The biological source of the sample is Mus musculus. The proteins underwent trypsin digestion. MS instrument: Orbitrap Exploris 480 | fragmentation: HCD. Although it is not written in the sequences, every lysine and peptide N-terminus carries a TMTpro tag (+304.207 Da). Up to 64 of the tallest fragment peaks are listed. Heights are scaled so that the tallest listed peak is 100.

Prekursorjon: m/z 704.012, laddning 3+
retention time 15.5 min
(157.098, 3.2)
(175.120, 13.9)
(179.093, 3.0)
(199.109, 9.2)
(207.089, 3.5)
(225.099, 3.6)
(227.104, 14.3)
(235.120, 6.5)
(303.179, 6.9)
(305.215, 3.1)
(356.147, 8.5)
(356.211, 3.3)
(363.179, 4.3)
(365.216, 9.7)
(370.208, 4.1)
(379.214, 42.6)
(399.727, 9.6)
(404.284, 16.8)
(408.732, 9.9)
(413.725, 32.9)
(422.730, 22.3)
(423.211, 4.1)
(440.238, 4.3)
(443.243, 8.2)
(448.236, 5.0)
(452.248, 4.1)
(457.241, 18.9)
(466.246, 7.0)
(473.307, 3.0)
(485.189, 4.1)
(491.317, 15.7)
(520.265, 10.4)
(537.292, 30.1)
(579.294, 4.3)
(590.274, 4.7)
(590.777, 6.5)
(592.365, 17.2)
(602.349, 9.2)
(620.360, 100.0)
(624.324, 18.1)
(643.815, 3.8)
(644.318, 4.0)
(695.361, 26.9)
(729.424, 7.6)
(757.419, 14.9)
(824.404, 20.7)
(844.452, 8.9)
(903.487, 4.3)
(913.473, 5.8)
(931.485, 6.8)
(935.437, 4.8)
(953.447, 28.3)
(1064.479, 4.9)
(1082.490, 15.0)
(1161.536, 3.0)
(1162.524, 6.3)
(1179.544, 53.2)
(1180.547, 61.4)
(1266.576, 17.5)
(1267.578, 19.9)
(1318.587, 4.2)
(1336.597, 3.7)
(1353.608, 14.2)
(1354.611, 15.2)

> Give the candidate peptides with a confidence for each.
VSEHSSPEEEASPHQR (0.99)

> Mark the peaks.
y1 at 175.12, int. PE-CO at 199.11, int. HS-H2O at 207.09, int. HS at 225.10, int. PE at 227.10, int. PH at 235.12, y2 at 303.18, tag ion at 305.22, int. PEE at 356.15, int. PHQ at 363.18, b4-H2O++ at 370.21, b4++ at 379.21, b1 at 404.28, b5-H2O++ at 413.73, b5++ at 422.73, y3-NH3 at 423.21, y3 at 440.24, b6-H2O++ at 457.24, b6++ at 466.25, b2-H2O at 473.31, int. PEEE at 485.19, b2 at 491.32, y4-NH3 at 520.27, y4 at 537.29, b8++ at 579.29, y10++ at 590.27, y10++ isotope at 590.78, a3 at 592.37, b3-H2O at 602.35, b3 at 620.36, y5 at 624.32, b9++ at 643.82, b9++ isotope at 644.32, y6 at 695.36, a4 at 729.42, b4 at 757.42, y7 at 824.40, b5 at 844.45, a6 at 903.49, b6-H2O at 913.47, b6 at 931.49, y8-H2O at 935.44, y8 at 953.45, y9-H2O at 1064.48, y9 at 1082.49, y10-H2O at 1161.54, y10-NH3 at 1162.52, y10 at 1179.54, y10 isotope at 1180.55, y11 at 1266.58, y11 isotope at 1267.58, y12 at 1353.61, y12 isotope at 1354.61

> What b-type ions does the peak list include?
b1, b2, b3, b4, b5, b6, b8 and b9.

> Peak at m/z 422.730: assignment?
That's b5++ at m/z 422.730, in other words the first 5 residues (VSEHS), charge 2+.

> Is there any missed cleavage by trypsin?
None present.

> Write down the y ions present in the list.
y1, y2, y3, y4, y5, y6, y7, y8, y9, y10, y11 and y12.